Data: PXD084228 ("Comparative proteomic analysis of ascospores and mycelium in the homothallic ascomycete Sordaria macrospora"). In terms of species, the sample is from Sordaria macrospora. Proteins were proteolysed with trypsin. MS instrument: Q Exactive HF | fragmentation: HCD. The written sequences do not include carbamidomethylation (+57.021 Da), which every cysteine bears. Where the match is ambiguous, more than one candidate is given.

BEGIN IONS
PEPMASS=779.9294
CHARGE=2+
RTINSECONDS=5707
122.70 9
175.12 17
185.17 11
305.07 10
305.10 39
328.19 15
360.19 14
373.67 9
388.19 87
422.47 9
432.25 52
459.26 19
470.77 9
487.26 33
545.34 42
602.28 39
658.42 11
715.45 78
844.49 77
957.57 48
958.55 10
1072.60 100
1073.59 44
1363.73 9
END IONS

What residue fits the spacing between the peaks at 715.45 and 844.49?
The residue mass of glutamate (E) is 129.04, which matches the gap of 129.04.

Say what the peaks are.
  175.12 y1 +R
  432.25 y4 +GSL
  545.34 y5 +L
  658.42 y6 +L
  715.45 y7 +G
  844.49 y8 +E
  957.57 y9 +L
  1072.60 y10 +D
  388.19 b3 +[-17.0265]-QYL
  487.26 b4 +V
  602.28 b5 +D
  470.77 y9-17^2
  360.19 a3
  459.26 a4
  328.19 int(LVD)

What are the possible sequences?
  [-17.0265]-QYLVDLEGLLGSLR (0.99)

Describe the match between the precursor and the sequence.
Taking 779.9274 as the calculated m/z, the error equals +2.6 ppm.

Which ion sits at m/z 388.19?
The ion b3 accounts for m/z 388.19: the first 3 residues (QYL), charge 1+.